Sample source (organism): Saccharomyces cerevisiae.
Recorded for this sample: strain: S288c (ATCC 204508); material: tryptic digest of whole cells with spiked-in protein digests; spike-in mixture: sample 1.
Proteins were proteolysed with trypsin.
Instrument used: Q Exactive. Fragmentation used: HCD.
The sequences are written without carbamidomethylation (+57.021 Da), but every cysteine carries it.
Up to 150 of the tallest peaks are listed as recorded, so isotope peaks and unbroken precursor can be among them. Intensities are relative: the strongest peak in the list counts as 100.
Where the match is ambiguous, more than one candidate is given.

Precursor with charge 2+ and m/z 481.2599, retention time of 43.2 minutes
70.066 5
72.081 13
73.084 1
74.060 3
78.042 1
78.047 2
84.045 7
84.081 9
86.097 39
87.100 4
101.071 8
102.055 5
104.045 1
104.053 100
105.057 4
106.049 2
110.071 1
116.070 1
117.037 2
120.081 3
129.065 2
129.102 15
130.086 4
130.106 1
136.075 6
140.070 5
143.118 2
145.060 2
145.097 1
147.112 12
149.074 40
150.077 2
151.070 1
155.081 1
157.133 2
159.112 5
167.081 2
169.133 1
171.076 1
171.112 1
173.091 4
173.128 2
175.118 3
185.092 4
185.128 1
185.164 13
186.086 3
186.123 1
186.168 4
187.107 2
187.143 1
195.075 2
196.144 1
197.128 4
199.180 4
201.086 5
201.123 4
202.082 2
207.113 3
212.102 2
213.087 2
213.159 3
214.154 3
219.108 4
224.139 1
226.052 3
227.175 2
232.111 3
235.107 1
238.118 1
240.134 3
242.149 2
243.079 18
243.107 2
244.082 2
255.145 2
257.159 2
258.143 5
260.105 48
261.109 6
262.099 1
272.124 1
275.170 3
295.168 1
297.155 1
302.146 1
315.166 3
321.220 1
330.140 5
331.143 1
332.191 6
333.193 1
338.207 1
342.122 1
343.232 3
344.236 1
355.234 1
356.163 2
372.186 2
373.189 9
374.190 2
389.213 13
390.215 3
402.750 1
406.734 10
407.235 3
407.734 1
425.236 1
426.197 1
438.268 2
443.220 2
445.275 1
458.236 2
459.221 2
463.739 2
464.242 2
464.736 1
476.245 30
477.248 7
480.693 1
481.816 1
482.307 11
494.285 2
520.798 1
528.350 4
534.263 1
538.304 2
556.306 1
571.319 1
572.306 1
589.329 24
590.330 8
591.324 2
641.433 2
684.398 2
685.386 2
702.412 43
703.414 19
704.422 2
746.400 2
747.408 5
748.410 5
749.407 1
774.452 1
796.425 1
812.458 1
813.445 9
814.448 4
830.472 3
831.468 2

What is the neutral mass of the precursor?
Taking the proton mass 1.00728 off the m/z and then multiplying by 2 gives 960.505 Da.

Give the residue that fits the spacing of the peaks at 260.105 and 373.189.
The match is leucine or isoleucine (L/I): gap 113.084, residue mass 113.084.

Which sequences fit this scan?
MQLLSGGQK, confident

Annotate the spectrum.
- 147.112: y1 +K
- 275.170: y2 +Q
- 332.191: y3 +G
- 389.213: y4 +G
- 476.245: y5 +S
- 589.329: y6 +L
- 295.168: y6++
- 702.412: y7 +L
- 830.472: y8 +Q
- 260.105: b2 +MQ
- 373.189: b3 +L
- 129.102: y1-H2O
- 130.086: y1-NH3
- 257.159: y2-H2O
- 258.143: y2-NH3
- 315.166: y3-NH3
- 372.186: y4-NH3
- 458.236: y5-H2O
- 459.221: y5-NH3
- 571.319: y6-H2O
- 572.306: y6-NH3
- 684.398: y7-H2O
- 685.386: y7-NH3
- 812.458: y8-H2O
- 813.445: y8-NH3
- 406.734: y8-H2O++
- 243.079: b2-NH3
- 356.163: b3-NH3
- 232.111: a2
- 145.060: int SG
- 173.128: int LS-CO
- 186.086: int GQ
- 199.180: int LL-CO
- 201.123: int LS
- 202.082: int SGG
- 214.154: int QL-CO
- 227.175: int LL
- 242.149: int QL
- 243.107: int GGQ
- 330.140: int SGGQ
- 355.234: int QLL
- 84.045: imm. Q-NH3
- 84.081: imm. K-NH3
- 86.097: imm. L/I
- 101.071: imm. Q
- 104.053: imm. M
- 87.100: imm. L/I 13C
- 105.057: imm. M 13C
- 130.106: y1-H2O 13C
- 244.082: b2-NH3 13C
- 261.109: b2 13C
- 331.143: int SGGQ 13C
- 333.193: y3 13C
- 374.190: b3 13C
- 390.215: y4 13C
- 407.235: y8-H2O++ 13C
- 407.734: y8-H2O++ 13C2
- 477.248: y5 13C
- 590.330: y6 13C
- 703.414: y7 13C
- 704.422: y7 13C2
- 814.448: y8-NH3 13C
- 831.468: y8 13C